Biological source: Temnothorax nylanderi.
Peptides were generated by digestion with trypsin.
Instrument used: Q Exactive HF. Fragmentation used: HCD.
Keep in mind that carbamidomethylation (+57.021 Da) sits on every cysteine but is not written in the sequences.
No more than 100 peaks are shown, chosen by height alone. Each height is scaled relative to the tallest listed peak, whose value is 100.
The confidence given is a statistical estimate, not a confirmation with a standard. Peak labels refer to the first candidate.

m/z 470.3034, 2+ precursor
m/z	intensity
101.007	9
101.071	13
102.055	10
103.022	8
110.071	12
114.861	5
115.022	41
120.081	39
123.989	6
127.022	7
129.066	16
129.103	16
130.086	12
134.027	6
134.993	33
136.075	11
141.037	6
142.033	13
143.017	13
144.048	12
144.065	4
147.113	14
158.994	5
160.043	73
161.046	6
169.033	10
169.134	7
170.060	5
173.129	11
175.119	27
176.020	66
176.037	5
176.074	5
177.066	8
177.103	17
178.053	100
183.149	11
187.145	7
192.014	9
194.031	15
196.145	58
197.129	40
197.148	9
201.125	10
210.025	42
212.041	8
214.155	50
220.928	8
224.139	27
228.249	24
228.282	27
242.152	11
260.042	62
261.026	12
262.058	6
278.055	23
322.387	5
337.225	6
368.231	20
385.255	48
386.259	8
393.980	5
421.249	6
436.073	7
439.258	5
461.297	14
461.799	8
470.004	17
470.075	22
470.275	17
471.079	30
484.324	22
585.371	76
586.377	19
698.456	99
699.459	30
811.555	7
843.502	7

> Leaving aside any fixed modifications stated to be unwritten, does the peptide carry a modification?
No modification to report.

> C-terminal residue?
R = arginine.

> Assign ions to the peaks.
175.12 [y1] | 385.26 [y3] | 484.32 [y4] | 585.37 [y5] | 698.46 [y6] | 242.15 [b2] | 368.23 [y3-NH3] | 224.14 [b2-H2O] | 337.23 [b3-H2O] | 439.26 [b4-NH3] | 101.07 [a1] | 214.16 [a2] | 461.30 [precursor-H2O++] | 386.26 [y3 isotope] | 461.80 [precursor-H2O++ isotope] | 586.38 [y5 isotope] | 699.46 [y6 isotope]

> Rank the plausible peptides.
QIITVPIR, probability 0.99

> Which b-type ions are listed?
b2.